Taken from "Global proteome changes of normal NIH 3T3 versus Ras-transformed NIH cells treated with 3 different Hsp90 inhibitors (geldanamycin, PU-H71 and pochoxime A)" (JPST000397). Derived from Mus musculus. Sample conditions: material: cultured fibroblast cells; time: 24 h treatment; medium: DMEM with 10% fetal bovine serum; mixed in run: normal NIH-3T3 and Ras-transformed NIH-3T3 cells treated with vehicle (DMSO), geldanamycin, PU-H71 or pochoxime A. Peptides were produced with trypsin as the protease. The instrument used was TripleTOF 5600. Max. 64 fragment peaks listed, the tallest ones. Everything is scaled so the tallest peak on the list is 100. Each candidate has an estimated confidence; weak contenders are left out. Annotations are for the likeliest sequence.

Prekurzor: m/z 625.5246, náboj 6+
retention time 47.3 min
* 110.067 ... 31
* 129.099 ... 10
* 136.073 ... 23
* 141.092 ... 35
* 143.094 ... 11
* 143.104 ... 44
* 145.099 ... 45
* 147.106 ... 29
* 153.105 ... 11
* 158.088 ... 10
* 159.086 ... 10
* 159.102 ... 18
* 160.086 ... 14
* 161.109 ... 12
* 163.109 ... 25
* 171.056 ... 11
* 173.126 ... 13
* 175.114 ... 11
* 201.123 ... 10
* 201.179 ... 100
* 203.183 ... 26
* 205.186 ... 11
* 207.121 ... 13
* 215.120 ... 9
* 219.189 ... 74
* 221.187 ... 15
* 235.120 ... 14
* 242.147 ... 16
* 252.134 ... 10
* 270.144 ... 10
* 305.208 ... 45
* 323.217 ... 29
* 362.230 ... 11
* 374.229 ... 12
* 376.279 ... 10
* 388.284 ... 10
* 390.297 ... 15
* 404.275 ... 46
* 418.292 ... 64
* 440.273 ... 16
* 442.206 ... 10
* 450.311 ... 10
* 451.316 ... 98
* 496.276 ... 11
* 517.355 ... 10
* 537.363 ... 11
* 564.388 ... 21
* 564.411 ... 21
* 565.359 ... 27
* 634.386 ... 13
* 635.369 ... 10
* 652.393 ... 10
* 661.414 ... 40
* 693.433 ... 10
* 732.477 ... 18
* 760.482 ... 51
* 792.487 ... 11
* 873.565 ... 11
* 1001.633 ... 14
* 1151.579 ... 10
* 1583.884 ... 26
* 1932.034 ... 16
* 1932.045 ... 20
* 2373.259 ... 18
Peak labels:
- 451.316: y1
- 564.411: y2
- 418.292: b1
- 565.359: b2
- 792.487: b4
- 1151.579: b7
- 1583.884: b8
- 1932.045: b11
- 2373.259: b15
- 390.297: a1
- 537.363: a2
- 242.147: int(GAI)
Rank 1: [iTRAQ8plex]-LFLNEDDK[iTRAQ8plex]PHNPMVNAGAIVVTSLIK[iTRAQ8plex]
Confidence: highly likely
Precursor mass error: -3.2 ppm
Matched intensity: 24%
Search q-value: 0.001
Protein's organism: Mus musculus
Precursor neutral mass: 3747.104 Da